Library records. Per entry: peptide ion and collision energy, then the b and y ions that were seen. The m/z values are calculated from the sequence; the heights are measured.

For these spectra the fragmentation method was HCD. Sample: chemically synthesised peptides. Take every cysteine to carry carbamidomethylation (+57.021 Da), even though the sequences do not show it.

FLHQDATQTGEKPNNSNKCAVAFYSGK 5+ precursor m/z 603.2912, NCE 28
147.113	16	y1
204.134	14	y2
261.160	8	b2
291.166	38	y3
301.153	5	y5²⁺
321.156	20	b5²⁺
356.674	12	b6²⁺
407.198	19	b7²⁺
454.230	41	y4
471.227	7	b8²⁺
482.566	5	y13³⁺
501.739	6	y9²⁺
526.277	10	b4
550.262	6	b10²⁺
565.787	7	y10²⁺
590.280	7	b16³⁺
601.298	45	y5
622.808	5	y11²⁺
641.304	38	b5
657.651	39	y18³⁺
666.324	11	y12²⁺
672.335	91	y6
691.334	100	y19³⁺
712.341	68	b6
723.346	16	y13²⁺
724.336	8	b19³⁺
727.357	5	b13²⁺
734.020	17	y20³⁺
748.015	8	b20³⁺
767.702	7	y21³⁺
771.404	33	y7
784.379	6	b14²⁺
813.389	27	b7
828.894	52	y15²⁺
841.400	6	b15²⁺
842.441	26	y8
892.941	5	y16²⁺
941.448	10	b8
1002.471	25	y9
1036.497	5	y19²⁺

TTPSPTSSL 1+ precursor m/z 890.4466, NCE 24
203.103	1	b2
387.187	1	b4
484.240	1	b5
504.266	36	y5
585.288	2	b6
591.298	2	y6
672.320	5	b7
688.351	100	y7
759.352	5	b8
789.399	2	y8

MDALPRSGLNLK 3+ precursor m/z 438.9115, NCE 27
147.113	9	y1
244.166	1	y4²⁺
247.075	12	b2
260.197	4	y2
318.112	5	b3
374.240	1	y3
394.243	1	y7²⁺
431.196	1	b4
442.769	27	y8²⁺
487.324	1	y4
499.311	10	y9²⁺
534.830	57	y10²⁺
592.343	100	y11²⁺
631.377	1	y6
787.478	1	y7
884.531	5	y8
997.615	1	y9

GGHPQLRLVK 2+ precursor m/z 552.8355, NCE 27
147.113	21	y1
252.109	64	b3
427.285	12	y7²⁺
430.248	12	b8²⁺
477.220	5	b5
479.783	31	b9²⁺
495.814	28	y8²⁺
746.406	4	b7
756.509	6	y6
853.562	100	y7
958.558	8	b9

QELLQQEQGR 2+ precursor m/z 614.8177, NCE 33
175.119	16	y1
232.140	24	y2
258.108	50	b2
309.154	1	y5²⁺
360.199	28	y3
371.193	36	b3
373.183	5	y6²⁺
429.725	5	y7²⁺
484.277	6	b4
486.267	2	y8²⁺
489.242	36	y4
612.335	2	b5
617.300	82	y5
740.394	1	b6
745.359	100	y6
858.443	63	y7
869.436	2	b7
971.527	58	y8
1100.569	6	y9

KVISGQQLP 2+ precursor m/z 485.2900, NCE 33
116.071	100	y1
228.171	4	b2
229.155	12	y2
307.187	17	b6²⁺
341.255	20	b3
357.213	3	y3
371.216	5	b7²⁺
427.758	1	b8²⁺
428.287	5	b4
485.308	10	b5
613.367	26	b6
741.425	52	b7
854.509	17	b8

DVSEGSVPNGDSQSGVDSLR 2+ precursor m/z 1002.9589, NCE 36
175.119	9	y1
215.103	14	b2
288.203	2	y2
302.135	7	b3
375.235	33	y3
488.199	3	b5
490.262	5	y4
575.231	3	b6
646.352	5	y6
666.313	5	y13²⁺
733.384	11	y7
861.442	2	y8
948.474	37	y9
1120.523	8	y11
1234.566	7	y12
1331.619	100	y13
1430.687	6	y14

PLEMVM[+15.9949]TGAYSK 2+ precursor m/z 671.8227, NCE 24
147.113	21	y1
211.144	100	b2
234.145	37	y2
340.187	76	b3
397.208	18	y3
468.245	8	y4
471.227	28	b4
502.233	4	y9²⁺
525.267	19	y5
566.754	10	y10²⁺
570.296	21	b5
623.296	18	y11²⁺
626.314	34	y6
717.331	15	b6
773.350	40	y7
818.379	12	b7
872.418	31	y8
875.400	6	b8
946.437	13	b9
1003.459	44	y9
1109.501	8	b10
1132.501	90	y10
1196.533	5	b11
1245.585	20	y11

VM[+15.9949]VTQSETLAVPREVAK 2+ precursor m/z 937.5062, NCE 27
147.113	3	y1
218.150	8	y2
247.111	35	b2
317.218	5	y3
346.180	16	b3
447.227	11	b4
575.286	8	b5
602.362	3	y5
650.367	1	y12²⁺
662.318	2	b6
699.415	100	y6
714.396	4	y13²⁺
764.920	11	y14²⁺
791.360	4	b7
798.483	26	y7
814.454	14	y15²⁺
828.935	2	b15²⁺
864.453	2	b16²⁺
869.520	33	y8
887.972	6	y16²⁺
892.408	3	b8
982.604	16	y9
1005.492	5	b9
1076.529	9	b10
1083.652	23	y10
1175.598	7	b11
1212.695	13	y11
1299.727	32	y12
1427.785	16	y13
1528.833	19	y14
1557.794	1	b14
1627.901	11	y15
1656.863	1	b15
1727.900	1	b16

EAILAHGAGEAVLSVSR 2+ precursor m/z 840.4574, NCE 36
175.119	9	y1
201.087	38	b2
262.151	4	y2
314.171	33	b3
361.219	1	y3
427.255	7	b4
448.251	5	y4
498.292	3	b5
561.336	7	y5
591.815	33	y12²⁺
627.333	6	y13²⁺
635.351	4	b6
660.404	4	y6
683.875	4	y14²⁺
692.373	3	b7
731.441	18	y7
763.410	1	b8
775.936	1	y16²⁺
820.431	1	b9
860.484	5	y8
917.505	23	y9
949.474	1	b10
988.542	23	y10
1020.511	2	b11
1045.564	100	y11
1119.579	3	b12
1182.623	48	y12
1253.660	32	y13
1366.744	7	y14

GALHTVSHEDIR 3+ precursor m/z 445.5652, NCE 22
129.066	5	b2
175.119	3	y1
242.150	6	b3
288.203	93	y2
333.682	1	b7²⁺
335.169	15	y5²⁺
378.685	10	y6²⁺
379.209	15	b4
402.212	21	b8²⁺
428.220	7	y7²⁺
466.733	13	b9²⁺
478.743	42	y8²⁺
480.257	3	b5
524.246	100	b10²⁺
532.273	24	y4
547.273	59	y9²⁺
579.325	2	b6
580.788	1	b11²⁺
603.815	20	y10²⁺
666.357	4	b7
756.363	3	y6
855.432	1	y7
956.480	2	y8

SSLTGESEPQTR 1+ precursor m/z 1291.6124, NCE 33
175.119	21	y1
276.167	5	y2
288.155	1	b3
389.203	3	b4
404.225	1	y3
446.225	1	b5
501.278	100	y4
575.267	3	b6
630.321	6	y5
662.299	2	b7
717.353	27	y6
791.342	3	b8
846.395	2	y7
903.417	5	y8
1004.464	3	y9
1117.548	3	y10
1204.580	1	y11